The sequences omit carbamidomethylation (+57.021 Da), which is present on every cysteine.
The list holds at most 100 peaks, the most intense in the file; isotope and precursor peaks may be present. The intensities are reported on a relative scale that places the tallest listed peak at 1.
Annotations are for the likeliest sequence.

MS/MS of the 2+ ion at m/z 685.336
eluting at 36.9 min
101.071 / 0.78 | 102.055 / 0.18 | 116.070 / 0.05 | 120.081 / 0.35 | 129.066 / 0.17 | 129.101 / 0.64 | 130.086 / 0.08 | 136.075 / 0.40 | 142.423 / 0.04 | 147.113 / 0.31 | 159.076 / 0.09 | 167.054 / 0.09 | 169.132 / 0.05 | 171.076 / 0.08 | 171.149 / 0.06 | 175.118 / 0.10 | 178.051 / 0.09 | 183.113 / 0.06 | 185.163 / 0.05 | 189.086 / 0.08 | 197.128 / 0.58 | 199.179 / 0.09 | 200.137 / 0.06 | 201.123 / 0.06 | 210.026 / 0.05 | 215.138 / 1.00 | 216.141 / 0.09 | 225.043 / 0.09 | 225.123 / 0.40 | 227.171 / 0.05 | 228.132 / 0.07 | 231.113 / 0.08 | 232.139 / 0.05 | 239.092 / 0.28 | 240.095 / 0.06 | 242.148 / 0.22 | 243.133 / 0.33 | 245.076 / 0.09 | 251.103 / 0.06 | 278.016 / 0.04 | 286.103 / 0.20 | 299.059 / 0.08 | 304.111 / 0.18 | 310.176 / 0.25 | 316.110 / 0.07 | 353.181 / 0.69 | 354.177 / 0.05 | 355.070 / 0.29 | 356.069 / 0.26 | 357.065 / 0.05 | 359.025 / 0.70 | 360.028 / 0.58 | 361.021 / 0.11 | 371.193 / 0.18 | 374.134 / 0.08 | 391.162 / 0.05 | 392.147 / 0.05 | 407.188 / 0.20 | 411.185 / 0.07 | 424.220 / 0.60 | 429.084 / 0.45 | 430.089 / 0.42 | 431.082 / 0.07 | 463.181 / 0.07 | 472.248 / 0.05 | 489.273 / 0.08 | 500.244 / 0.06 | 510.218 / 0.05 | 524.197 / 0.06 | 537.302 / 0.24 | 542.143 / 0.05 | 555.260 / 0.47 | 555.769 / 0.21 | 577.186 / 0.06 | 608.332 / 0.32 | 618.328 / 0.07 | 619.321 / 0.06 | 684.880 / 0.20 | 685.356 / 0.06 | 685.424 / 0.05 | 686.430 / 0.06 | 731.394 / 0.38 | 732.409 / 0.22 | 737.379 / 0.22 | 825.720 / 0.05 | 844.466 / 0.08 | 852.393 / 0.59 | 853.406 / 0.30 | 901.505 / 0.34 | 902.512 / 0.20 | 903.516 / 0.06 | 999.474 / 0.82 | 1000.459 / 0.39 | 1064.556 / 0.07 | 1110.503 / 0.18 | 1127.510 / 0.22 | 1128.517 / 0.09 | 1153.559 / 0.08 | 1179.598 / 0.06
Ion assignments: 147.113 (y1), 310.176 (y2), 424.220 (y3), 537.302 (y4), 608.332 (y5), 737.379 (y6), 852.393 (y7), 999.474 (y8), 500.244 (y8++), 243.133 (b2), 371.193 (b3), 129.101 (y1-H2O), 130.086 (y1-NH3), 407.188 (y3-NH3), 1110.503 (y9-NH3), 555.260 (y9-H2O++), 555.769 (y9-NH3++), 225.123 (b2-H2O), 353.181 (b3-H2O), 102.055 (a1), 215.138 (a2), 228.132 (int. IN), 242.148 (int. LQ), 245.076 (int. DE), 316.110 (int. DEA), 374.134 (int. FDE-H2O), 391.162 (int. QFD), 392.147 (int. FDE), 463.181 (int. FDEA), 101.071 (imm Q), 120.081 (imm F), 136.075 (imm Y), 216.141 (a2 iso1)
Candidate: ELQFDEAINYK - almost certain, 99%
Molecular formula: C62H92N14O21
Theoretical neutral mass: 1368.6561 Da
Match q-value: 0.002
Species: Bacillus subtilis
Neutral mass: 1368.657 Da
Specificity: one end was not made by the enzyme
Stretches of unproven order: E1-L2

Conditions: The origin of the sample is Bacillus subtilis. The digestion used trypsin. MS/MS acquired on Q Exactive.